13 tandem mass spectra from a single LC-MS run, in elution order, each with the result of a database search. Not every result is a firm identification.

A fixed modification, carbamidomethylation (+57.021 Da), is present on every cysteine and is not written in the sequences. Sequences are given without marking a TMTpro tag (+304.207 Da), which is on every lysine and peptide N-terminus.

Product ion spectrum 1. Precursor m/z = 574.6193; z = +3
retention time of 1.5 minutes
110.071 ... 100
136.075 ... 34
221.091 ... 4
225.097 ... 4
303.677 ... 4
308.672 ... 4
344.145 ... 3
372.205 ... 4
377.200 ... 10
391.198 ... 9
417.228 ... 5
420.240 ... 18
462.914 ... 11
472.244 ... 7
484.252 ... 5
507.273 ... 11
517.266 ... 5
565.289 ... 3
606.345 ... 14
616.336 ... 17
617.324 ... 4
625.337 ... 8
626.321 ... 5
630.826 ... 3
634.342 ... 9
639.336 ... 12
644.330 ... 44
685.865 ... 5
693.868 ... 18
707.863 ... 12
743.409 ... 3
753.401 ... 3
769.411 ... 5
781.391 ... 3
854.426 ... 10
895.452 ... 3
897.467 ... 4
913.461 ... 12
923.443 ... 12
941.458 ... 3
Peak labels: no assignments
Possible sequences: not identified

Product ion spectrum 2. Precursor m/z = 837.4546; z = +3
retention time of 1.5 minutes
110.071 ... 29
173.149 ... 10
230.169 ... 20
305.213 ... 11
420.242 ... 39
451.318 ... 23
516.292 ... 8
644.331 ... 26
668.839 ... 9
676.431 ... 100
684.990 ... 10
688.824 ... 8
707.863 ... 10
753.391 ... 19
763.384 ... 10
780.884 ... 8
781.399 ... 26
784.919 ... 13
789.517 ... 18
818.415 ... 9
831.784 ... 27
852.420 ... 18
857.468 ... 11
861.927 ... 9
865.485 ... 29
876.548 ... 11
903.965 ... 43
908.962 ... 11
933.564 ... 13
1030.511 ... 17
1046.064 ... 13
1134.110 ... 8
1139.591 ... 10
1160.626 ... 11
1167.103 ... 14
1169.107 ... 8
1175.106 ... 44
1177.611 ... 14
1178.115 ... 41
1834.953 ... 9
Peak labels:
mz,ion
451.32,y1+
676.43,y3+
789.52,y4+
876.55,y5+
933.56,y6+
865.49,y13++
1046.06,y16++
420.24,b1+
644.33,b3+
781.40,b4+
707.86,b10++
1834.95,b14+
1030.51,b16++
763.38,b4-H2O+
780.88,b11-NH3++
852.42,b13-H2O++
908.96,b14-H2O++
753.39,a4+
831.78,parent-NH3+++
110.07,H immonium
305.21,tag ion
Possible sequences:
* DSHHPARTAHYGSLPQK (very strong)
PTMs: only the fixed ones; Backbone bonds with an ion: 9 of 16; Order not shown by the fragments: S2-H3, P5-H10, P15-Q16

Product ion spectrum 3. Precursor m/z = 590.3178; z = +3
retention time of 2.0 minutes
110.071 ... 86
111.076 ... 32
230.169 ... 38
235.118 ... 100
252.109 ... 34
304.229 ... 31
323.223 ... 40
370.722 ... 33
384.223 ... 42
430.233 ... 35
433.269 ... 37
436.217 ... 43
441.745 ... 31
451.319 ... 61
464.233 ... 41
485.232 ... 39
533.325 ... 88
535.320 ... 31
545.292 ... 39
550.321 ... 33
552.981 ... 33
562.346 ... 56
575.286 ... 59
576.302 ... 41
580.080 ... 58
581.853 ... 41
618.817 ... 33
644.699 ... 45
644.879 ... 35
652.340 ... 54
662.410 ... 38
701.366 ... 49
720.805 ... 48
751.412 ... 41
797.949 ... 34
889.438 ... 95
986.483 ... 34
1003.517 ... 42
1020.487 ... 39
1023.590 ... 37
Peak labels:
mz,ion
652.34,y5+
751.41,y6+
618.82,y10++
533.33,b2+
384.22,b4++
110.07,H immonium
Possible sequences:
* LDPHNHVLYSNR (weak)

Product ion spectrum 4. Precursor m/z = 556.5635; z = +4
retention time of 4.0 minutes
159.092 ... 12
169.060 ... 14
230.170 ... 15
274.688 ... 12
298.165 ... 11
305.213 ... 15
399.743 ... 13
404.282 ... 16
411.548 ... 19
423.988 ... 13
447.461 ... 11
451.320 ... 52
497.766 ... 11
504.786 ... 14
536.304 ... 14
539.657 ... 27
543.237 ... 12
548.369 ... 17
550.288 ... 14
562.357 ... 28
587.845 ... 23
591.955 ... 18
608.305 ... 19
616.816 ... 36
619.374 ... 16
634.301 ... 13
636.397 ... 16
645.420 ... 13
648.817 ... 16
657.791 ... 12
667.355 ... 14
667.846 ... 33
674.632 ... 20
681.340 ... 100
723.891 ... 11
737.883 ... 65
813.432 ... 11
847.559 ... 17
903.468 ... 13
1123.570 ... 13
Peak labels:
mz,ion
451.32,y1+
636.40,y3+
813.43,y12++
616.82,b8++
411.55,b8+++
681.34,b9++
737.88,b10++
562.36,y2-NH3+
619.37,y3-NH3+
608.31,b8-NH3++
305.21,tag ion
Possible sequences:
* RHVFGESDELIGQK (moderate)

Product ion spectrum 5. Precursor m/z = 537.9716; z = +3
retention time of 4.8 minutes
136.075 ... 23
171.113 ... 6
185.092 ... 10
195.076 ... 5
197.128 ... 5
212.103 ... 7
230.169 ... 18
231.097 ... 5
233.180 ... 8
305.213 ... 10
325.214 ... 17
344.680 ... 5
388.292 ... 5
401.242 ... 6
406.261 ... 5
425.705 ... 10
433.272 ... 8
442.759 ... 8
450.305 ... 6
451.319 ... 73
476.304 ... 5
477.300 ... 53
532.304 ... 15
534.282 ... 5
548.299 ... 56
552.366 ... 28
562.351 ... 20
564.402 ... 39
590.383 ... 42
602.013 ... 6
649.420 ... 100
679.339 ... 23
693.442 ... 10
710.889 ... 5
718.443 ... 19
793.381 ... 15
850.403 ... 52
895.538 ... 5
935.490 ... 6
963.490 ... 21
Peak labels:
mz,ion
451.32,y1+
552.37,y2+
649.42,y3+
325.21,y3++
433.27,b2+
548.30,b3+
679.34,b4+
793.38,b5+
850.40,b6+
963.49,b7+
935.49,a7+
171.11,internal-GL
305.21,tag ion
Possible sequences:
* GADMNGLPTK (very strong)
PTMs: only the fixed ones; Backbone bonds with an ion: 8 of 9; Order not shown by the fragments: G1-A2
Probable co-eluting peptide: TAIQTTEIK [z=3] - b2+ 477.30, y2+ 564.40, b3+ 590.38, y3+ 693.44, b4+ 718.44, y5+ 895.54

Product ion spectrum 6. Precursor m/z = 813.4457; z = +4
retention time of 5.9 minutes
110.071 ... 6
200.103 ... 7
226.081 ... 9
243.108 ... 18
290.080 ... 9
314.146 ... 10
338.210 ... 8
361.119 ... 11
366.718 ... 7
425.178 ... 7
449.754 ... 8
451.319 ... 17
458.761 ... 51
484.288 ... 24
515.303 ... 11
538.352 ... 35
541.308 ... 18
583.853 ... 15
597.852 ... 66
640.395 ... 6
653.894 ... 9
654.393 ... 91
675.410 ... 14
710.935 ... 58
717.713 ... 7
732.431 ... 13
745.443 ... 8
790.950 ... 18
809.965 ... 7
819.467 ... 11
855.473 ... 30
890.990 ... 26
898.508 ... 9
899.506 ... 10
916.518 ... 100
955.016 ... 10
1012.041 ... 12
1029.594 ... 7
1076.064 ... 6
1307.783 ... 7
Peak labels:
mz,ion
451.32,y1+
538.35,y2+
675.41,y3+
338.21,y3++
732.43,y4+
366.72,y4++
819.47,y5+
916.52,y6+
458.76,y6++
1029.59,y7+
515.30,y7++
484.29,b3++
541.31,b5++
597.85,b6++
1307.78,b7+
654.39,b7++
710.94,b8++
790.95,b9++
855.47,b10++
890.99,b11++
955.02,b12++
1012.04,b13++
1076.06,b14++
898.51,y6-H2O+
449.75,y6-H2O++
200.10,internal-AQ
243.11,internal-QN
290.08,internal-CE
314.15,internal-AQN
361.12,internal-CEA
110.07,H immonium
899.51,y6-H2O+ isotope
Possible sequences:
* KDDGGIIICEAQNQALPSGHSK (very strong)
PTMs: only the fixed ones; Backbone bonds with an ion: 18 of 21; Order not shown by the fragments: K1-D3

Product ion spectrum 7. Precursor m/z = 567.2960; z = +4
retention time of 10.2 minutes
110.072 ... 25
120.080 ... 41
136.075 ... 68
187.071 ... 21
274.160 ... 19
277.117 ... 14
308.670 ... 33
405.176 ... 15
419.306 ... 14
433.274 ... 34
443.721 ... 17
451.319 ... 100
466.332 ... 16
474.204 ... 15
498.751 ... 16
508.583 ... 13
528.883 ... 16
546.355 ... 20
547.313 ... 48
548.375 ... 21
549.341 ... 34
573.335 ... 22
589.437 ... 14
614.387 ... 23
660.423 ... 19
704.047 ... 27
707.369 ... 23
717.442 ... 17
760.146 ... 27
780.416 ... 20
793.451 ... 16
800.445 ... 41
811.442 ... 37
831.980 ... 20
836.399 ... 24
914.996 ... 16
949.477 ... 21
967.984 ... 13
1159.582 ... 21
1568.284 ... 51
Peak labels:
mz,ion
451.32,y1+
614.39,y2+
800.45,y4+
780.42,y10++
433.27,b1+
547.31,b2+
836.40,b4+
949.48,b5+
707.37,y9-NH3++
187.07,internal-GE
277.12,internal-FE
405.18,internal-FEQ
120.08,F immonium
136.08,Y immonium
Possible sequences:
* QNCELFEQLGEYK (very strong)
PTMs: only the fixed ones; Backbone bonds with an ion: 8 of 12; Order not shown by the fragments: F6-L9, G10-E11

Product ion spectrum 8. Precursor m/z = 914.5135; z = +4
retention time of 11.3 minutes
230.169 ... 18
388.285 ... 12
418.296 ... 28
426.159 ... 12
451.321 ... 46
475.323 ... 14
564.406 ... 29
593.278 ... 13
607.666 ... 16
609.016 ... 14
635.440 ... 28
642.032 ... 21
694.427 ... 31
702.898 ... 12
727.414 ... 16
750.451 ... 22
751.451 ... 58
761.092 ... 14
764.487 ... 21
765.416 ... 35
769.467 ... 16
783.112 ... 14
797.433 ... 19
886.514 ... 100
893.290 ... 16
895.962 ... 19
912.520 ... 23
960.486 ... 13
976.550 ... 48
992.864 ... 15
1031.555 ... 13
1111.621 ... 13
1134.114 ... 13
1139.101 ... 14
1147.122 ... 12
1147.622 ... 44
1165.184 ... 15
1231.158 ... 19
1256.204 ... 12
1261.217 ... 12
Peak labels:
mz,ion
451.32,y1+
564.41,y2+
635.44,y3+
764.49,y4+
912.52,b10++
976.55,b11++
1147.62,b14++
765.42,b14+++
1139.10,b14-NH3++
Possible sequences:
* RVNKEESLQMQVQDILEQNEALK (strong)
PTMs: only the fixed ones; Backbone bonds with an ion: 7 of 22; Order not shown by the fragments: R1-M10, V12-D14, I15-N19

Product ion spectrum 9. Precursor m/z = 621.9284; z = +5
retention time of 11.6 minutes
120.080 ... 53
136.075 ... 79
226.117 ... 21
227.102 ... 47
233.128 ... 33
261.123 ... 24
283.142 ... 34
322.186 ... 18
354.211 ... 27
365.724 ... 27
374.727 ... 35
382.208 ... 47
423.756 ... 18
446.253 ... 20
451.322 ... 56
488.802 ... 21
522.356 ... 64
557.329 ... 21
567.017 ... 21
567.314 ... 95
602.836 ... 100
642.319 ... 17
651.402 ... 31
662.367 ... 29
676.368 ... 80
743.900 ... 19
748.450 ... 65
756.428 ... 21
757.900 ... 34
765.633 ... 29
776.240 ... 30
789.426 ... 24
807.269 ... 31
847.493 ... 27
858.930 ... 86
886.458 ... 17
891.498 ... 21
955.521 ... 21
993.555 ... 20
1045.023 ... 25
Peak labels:
mz,ion
451.32,y1+
522.36,y2+
651.40,y3+
748.45,y4+
374.73,y4++
891.50,b5+
446.25,b5++
567.31,b7++
602.84,b8++
676.37,b9++
757.90,b10++
858.93,b12++
365.72,y4-H2O++
743.90,y11-H2O++
226.12,internal-PQ
227.10,internal-PE
233.13,internal-PY-CO
261.12,internal-PY
283.14,internal-PQG
382.21,internal-PQGV
642.32,internal-PQGVPY
120.08,F immonium
136.08,Y immonium
Possible sequences:
* RGPFELEAFYSDPQGVPYPEAK (strong)
PTMs: only the fixed ones; Backbone bonds with an ion: 10 of 21; Order not shown by the fragments: R1-E5, L6-E7, S11-D12, P13-Y18

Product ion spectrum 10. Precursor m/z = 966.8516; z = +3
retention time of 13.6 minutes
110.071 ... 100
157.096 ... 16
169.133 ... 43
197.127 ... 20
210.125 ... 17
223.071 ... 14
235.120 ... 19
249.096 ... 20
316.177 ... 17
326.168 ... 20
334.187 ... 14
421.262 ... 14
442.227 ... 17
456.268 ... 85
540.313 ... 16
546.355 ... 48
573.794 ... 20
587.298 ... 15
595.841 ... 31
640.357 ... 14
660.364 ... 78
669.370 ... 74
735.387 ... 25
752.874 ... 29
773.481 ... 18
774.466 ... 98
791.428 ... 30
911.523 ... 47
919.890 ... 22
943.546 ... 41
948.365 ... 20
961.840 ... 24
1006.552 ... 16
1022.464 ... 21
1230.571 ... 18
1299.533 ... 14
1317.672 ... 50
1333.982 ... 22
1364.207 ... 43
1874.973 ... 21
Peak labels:
mz,ion
1317.67,y11+
546.36,b2+
774.47,b4+
911.52,b5+
456.27,b5++
669.37,b9++
791.43,b11++
595.84,b8-H2O++
660.36,b9-H2O++
169.13,internal-PV-CO
197.13,internal-PV
235.12,internal-HP
334.19,internal-HPV
110.07,H immonium
Possible sequences:
* LQVEHPVTEMITGTDLVEWQLR (strong)
PTMs: only the fixed ones; Backbone bonds with an ion: 5 of 21; Order not shown by the fragments: L1-Q2, V3-E4, P6-E9, M10-I11, T12-R22

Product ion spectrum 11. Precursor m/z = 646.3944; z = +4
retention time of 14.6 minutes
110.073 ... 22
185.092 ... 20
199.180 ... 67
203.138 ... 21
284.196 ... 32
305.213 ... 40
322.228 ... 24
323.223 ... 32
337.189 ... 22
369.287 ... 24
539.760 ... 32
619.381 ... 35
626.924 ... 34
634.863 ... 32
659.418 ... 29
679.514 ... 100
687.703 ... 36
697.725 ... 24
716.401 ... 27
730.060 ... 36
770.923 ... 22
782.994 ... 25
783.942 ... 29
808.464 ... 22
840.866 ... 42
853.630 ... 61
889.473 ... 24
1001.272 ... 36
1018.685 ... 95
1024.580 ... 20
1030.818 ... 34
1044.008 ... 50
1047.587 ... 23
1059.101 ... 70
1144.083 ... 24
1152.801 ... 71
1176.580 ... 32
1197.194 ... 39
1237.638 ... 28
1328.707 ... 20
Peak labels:
mz,ion
659.42,y3+
783.94,y12++
110.07,H immonium
305.21,tag ion
Possible sequences:
* LIGLTTIFSATALGFLAHK (weak)

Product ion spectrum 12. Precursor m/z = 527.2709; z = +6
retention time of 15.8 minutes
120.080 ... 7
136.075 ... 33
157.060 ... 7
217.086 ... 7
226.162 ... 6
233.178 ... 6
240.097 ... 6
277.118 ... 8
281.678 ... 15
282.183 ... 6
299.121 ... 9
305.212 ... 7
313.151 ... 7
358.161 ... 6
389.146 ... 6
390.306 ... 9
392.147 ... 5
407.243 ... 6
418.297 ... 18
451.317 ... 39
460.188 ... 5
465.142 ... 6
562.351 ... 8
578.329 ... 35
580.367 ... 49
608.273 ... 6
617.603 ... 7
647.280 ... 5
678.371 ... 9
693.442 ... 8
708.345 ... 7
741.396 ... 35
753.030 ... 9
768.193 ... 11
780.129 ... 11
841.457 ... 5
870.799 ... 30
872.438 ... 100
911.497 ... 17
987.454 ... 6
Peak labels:
mz,ion
451.32,y1+
226.16,y1++
580.37,y2+
693.44,y3+
678.37,y11++
872.44,y14++
418.30,b1+
578.33,b2+
741.40,b3+
911.50,b5+
562.35,y2-H2O+
281.68,y2-H2O++
390.31,a1+
277.12,internal-FE
389.15,internal-QEM
392.15,internal-DFE
460.19,internal-QEMA
120.08,F immonium
136.08,Y immonium
305.21,tag ion
Possible sequences:
* LCYVALDFEQEMATAASSSSLEK (strong)
PTMs: only the fixed ones; Backbone bonds with an ion: 9 of 22; Order not shown by the fragments: V4-A5, L6-E9, Q10-M12, A13-S20

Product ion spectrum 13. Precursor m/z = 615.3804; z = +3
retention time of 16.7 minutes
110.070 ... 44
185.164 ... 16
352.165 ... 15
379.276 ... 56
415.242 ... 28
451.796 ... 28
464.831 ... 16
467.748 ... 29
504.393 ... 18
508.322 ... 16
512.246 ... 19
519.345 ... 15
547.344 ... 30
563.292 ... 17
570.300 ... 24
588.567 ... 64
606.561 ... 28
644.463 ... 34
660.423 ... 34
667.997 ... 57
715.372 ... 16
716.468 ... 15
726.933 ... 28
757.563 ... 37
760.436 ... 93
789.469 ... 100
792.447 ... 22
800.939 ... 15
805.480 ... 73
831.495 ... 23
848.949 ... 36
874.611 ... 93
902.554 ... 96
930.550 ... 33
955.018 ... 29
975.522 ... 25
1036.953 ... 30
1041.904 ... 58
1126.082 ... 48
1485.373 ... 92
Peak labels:
mz,ion
644.46,b3+
757.56,b4+
Possible sequences:
* LLLLLGAAAAAASQTR (very weak)

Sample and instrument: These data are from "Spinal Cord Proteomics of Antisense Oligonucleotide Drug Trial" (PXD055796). The sample was sourced from Homo sapiens. The digestion used trypsin. Mass spectrometer: Orbitrap Astral. Fragmentation method: HCD.